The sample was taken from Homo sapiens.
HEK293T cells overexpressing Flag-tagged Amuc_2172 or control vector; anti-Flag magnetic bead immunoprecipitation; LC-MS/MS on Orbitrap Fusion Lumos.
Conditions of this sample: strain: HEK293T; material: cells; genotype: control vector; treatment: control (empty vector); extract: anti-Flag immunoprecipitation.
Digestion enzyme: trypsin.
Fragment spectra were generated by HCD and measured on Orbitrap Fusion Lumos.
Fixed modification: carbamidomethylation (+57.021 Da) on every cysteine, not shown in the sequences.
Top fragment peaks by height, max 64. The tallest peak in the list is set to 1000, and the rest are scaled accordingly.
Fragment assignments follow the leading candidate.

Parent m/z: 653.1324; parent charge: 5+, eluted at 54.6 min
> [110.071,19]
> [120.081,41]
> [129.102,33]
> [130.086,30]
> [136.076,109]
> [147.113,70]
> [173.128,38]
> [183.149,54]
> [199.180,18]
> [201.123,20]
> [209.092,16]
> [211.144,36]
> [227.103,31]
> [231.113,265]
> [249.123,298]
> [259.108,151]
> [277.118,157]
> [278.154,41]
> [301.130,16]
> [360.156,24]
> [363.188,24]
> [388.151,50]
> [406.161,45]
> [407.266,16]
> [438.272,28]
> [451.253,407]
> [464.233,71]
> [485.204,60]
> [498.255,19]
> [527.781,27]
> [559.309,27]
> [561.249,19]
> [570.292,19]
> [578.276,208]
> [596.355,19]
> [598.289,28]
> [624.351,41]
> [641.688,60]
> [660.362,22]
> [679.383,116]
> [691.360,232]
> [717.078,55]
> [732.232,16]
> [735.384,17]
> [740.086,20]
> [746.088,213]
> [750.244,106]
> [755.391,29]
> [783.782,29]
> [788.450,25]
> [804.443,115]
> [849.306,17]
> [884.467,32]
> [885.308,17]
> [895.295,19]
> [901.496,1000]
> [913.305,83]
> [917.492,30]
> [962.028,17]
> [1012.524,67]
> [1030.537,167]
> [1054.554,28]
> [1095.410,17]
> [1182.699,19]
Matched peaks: 147.113 is y1 | 363.188 is y3 | 559.309 is y5 | 660.362 is y6 | 788.450 is y7 | 917.492 is y8 | 1054.554 is y9 | 527.781 is y9++ | 962.028 is y16++ | 641.688 is y16+++ | 679.383 is y17+++ | 717.078 is y18+++ | 746.088 is y19+++ | 783.782 is y20+++ | 750.244 is b6 | 913.305 is b7 | 129.102 is y1-H2O | 130.086 is y1-NH3 | 732.232 is b6-H2O | 849.306 is b7-CH4SO | 895.295 is b7-H2O | 1095.410 is b9-H2O | 885.308 is a7 | 110.071 is H immonium | 136.076 is Y immonium
Hits: {"M[Oxidation]PCTEDYLSLILNRLCVLHEKTPVSEK": "99%"}
Modifications: oxidation on M1
Formula: C141H233N37O45S3
Monoisotopic mass: 3260.6243 Da
Error: +0.4 ppm
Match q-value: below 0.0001
Protein's organism: Bos taurus
Residues the ladder does not order: M1-D6, L12-L18, P23-V24, S25-E26
Likely also present: EFEPLLNWMK/2 at m/z 653.83, with 277.118 is b2 | 278.154 is y2 | 406.161 is b3 | 464.233 is y3 | 578.276 is y4 | 691.360 is y5 | 804.443 is y6 | 901.496 is y7 | 1030.537 is y8